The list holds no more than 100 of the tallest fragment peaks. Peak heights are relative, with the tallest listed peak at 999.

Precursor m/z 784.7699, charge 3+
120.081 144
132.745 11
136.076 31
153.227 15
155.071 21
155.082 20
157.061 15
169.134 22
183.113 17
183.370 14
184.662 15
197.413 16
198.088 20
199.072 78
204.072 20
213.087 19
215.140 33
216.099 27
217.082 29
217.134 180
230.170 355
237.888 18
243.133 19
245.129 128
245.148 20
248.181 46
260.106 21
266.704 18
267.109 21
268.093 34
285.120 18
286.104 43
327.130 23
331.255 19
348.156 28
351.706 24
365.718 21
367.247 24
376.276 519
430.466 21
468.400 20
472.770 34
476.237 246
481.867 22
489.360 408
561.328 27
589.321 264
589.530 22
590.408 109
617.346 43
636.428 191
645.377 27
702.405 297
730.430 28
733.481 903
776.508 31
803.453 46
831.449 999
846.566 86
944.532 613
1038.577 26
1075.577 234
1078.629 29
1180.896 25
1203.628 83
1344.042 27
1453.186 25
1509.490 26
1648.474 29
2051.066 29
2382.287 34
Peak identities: {"376.276": "y1 +K[TMT6plex]", "489.360": "y2 +I", "636.428": "y3 +F", "733.481": "y4 +P", "367.247": "y4++", "846.566": "y5 +L", "476.237": "b2 +[TMT6plex]-MD", "589.321": "b3 +L", "702.405": "b4 +I", "831.449": "b5 +E", "944.532": "b6 +L", "1075.577": "b7 +M", "1203.628": "b8 +Q", "561.328": "a3", "803.453": "a5", "198.088": "QS-H2O internal", "199.072": "SE-H2O internal", "215.140": "IE-CO internal", "216.099": "QS internal", "217.082": "SE internal", "217.134": "PF-CO internal", "243.133": "IE internal", "245.129": "PF internal", "260.106": "MQ internal", "120.081": "imm(F)", "230.170": "whole tag"}
Top candidate: [TMT6plex]-MDLIELMQSSELPFIK[TMT6plex]
Estimated confidence: firm, 99%
Other contenders: none
Modifications: a TMT 6/10/11-plex tag on the N-terminus and a TMT 6/10/11-plex tag on K16; Monoisotopic mass: 2351.2886 Da; Precursor error: -0.3 ppm; Source protein: Unconventional myosin-Ie (MYO1E, Q12965); Position in protein: 528-543; Organism: Homo sapiens; Residues whose order the peaks leave open: M1-D2, S9-E11

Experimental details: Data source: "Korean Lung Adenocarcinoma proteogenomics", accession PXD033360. The sample is from Homo sapiens. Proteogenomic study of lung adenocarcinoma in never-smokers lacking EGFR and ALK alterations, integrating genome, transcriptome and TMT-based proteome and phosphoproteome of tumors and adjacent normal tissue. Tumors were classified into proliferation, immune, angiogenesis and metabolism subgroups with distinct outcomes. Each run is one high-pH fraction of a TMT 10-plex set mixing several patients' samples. The sample: material: lung tissue; clinical group: never-smoker lung adenocarcinoma without EGFR or ALK alteration; extract: tryptic peptides, high-pH reversed-phase fraction, global proteome; fraction: 17. The digest was prepared with trypsin. These are HCD spectra acquired on Q Exactive.